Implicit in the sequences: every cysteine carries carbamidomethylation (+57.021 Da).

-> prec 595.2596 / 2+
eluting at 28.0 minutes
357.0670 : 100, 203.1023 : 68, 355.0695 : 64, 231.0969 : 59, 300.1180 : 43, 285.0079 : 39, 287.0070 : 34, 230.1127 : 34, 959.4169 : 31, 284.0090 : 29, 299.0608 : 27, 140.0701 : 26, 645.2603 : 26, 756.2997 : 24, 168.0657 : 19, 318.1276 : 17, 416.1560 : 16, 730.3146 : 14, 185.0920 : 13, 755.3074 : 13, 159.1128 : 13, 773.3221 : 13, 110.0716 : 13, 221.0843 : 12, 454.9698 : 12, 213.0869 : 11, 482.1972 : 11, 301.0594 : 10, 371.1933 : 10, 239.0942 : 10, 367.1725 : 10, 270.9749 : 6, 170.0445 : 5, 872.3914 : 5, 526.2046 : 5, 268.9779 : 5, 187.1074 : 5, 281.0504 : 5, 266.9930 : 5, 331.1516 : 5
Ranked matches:
1) TESVQYDHPN 99%
PTMs: none
Error: -0.1 ppm
Matched intensity: 45%
Bond coverage: 7 of 9
Protein: Nucleolar protein 12 (NOL12, Q9UGY1)
Residues: 93-102
Species: Homo sapiens
Residues whose order the peaks leave open: T1-E2, P9-N10
Assignments:
110.0716: H immonium
159.1128: internal SV-CO
187.1074: internal SV
203.1023: a2
213.0869: b2-H2O
230.1127: y2
231.0969: b2
300.1180: b3-H2O
318.1276: b3
367.1725: y3
416.1560: internal YDH
482.1972: y4
645.2603: y5
755.3074: y6-H2O
773.3221: y6
872.3914: y7
959.4169: y8

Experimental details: The biological material was derived from Homo sapiens. MS/MS fragmentation: HCD.